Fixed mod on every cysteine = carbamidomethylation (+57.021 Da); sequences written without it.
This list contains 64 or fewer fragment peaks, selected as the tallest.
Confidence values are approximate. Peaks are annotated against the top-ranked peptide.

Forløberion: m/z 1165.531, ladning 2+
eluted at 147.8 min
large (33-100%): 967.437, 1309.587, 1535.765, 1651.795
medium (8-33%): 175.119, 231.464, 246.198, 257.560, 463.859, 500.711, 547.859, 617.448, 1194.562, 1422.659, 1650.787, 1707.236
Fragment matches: y1 = 175.119, y9 = 967.437, y11 = 1194.562, y12 = 1309.587, y13 = 1422.659, y14 = 1535.765, y15 = 1650.787, y15 iso1 = 1651.795
Sequences that fit:
- GCFSDLDLIDNLGSAMMLSDR (fairly confident)
Chemical formula: C96H156N26O35S3; Theoretical neutral mass: 2329.0389 Da; Backbone bonds with an ion: 7 of 20; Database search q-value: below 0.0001; Protein: Nuclear pore complex protein Nup85 (Nup85, Q8R480); Neutral mass: 2329.047 Da

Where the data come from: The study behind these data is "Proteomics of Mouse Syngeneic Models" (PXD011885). Sample organism: Mus musculus. Recorded for this sample: strain: MC38; tumor type: colorectal cancer; extract: membrane-enriched fraction. The digestion used trypsin. Recorded with HCD fragmentation (instrument: Q Exactive).